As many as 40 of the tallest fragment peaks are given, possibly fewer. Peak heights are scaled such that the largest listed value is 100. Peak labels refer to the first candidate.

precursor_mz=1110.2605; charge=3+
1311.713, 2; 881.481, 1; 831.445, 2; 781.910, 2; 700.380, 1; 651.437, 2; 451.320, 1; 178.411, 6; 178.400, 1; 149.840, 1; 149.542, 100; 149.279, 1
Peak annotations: 451.32 -> y1 +K(+304.21) | 651.44 -> y3 +SI | 1311.71 -> y9 | 700.38 -> b8^2 | 781.91 -> b9^2 +Y | 831.45 -> b10^2 +V
Ranking:
#1 (+304.21)-K(+304.21)DGSC(+57.02)GVSYVVQEPGDYEVSIK(+304.21) (prob. 90%)
Modified residues: a TMTpro tag on the N-terminus, a TMTpro tag on K1, carbamidomethylation on C5 and a TMTpro tag on K22 | Elemental formula: C128[13C]21H237N29[15N]6O47S | Calculated mass: 3327.7478 Da | Precursor error: +3.6 ppm | Matched intensity: 8% | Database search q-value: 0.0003 | Protein match: Filamin-C (FLNC, Q14315) | Residues: 2365-2386 | Species: Homo sapiens | Neutral mass: 3327.760 Da

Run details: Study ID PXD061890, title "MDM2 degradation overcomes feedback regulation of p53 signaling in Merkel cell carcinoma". Origin (species): Homo sapiens. The enzyme used for digestion was trypsin. Instrument used: Orbitrap Fusion Lumos. Fragmentation used: HCD.